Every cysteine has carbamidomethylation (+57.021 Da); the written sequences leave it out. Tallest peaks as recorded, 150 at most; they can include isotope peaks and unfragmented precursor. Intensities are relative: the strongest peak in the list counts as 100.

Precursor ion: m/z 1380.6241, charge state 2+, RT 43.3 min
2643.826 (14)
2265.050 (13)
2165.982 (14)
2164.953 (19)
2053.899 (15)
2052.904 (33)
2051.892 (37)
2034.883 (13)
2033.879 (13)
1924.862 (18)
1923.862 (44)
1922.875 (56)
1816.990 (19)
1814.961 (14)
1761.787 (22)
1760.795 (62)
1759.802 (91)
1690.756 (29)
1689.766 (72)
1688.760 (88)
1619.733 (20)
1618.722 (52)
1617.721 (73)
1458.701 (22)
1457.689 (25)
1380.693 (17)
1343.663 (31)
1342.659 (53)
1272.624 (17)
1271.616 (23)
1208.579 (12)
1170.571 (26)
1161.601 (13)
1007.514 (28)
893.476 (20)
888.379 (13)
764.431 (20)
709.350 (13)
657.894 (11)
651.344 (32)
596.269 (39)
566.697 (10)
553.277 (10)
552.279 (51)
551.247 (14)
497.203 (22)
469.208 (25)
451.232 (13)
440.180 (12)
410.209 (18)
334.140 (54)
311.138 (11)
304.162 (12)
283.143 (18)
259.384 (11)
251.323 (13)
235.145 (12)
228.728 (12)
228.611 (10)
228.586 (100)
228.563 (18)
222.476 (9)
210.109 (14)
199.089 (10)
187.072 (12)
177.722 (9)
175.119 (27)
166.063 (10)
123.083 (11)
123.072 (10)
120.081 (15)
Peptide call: GEFYVIEYAACDATYNEIVTFER, probability 99%
Calculated mass: 2759.2425 Da; Mass error: -3.2 ppm; Explained intensity: 78%; Bonds covered: 21 of 22; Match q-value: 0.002; Protein match: RNA-binding protein FXR1 (FXR1, P51114); Location: 89-111; Measured neutral mass: 2759.234 Da; Order taken from the database: G1-E2
Fragment assignments: 175.119 y1 +R, 304.162 y2 +E, 451.232 y3 +F, 552.279 y4 +T, 651.344 y5 +V, 764.431 y6 +I, 893.476 y7 +E, 1007.514 y8 +N, 1170.571 y9 +Y, 1271.616 y10 +T, 1342.659 y11 +A, 1457.689 y12 +D, 1617.721 y13 +C, 1688.760 y14 +A, 1759.802 y15 +A, 1922.875 y16 +Y, 2051.892 y17 +E, 2164.953 y18 +I, 187.072 b2 +GE, 334.140 b3 +F, 497.203 b4 +Y, 596.269 b5 +V, 709.350 b6 +I, 2033.879 y17-H2O, 469.208 a4, 283.143 int. FY-CO, 311.138 int. FY, 410.209 int. FYV, 440.180 int. EFY, 120.081 F immonium, 553.277 y4 13C, 1272.624 y10 13C, 1343.663 y11 13C, 1458.701 y12 13C, 1618.722 y13 13C, 1619.733 y13 13C2, 1689.766 y14 13C, 1690.756 y14 13C2, 1760.795 y15 13C, 1761.787 y15 13C2, 1923.862 y16 13C, 1924.862 y16 13C2, 2034.883 y17-H2O 13C, 2052.904 y17 13C, 2053.899 y17 13C2, 2165.982 y18 13C

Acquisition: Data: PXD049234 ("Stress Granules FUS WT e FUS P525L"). The sample is from Homo sapiens. The study characterises the protein content of stress granules in a neural human cell model carrying wild-type FUS or the ALS-linked FUS P525L mutant. Stress granules induced by arsenite were immunoprecipitated through GFP-tagged G3BP1, with beads-only controls, in triplicate. The sample was digested using trypsin. For these measurements the instrument was Orbitrap Exploris 480 and fragmentation was done by HCD.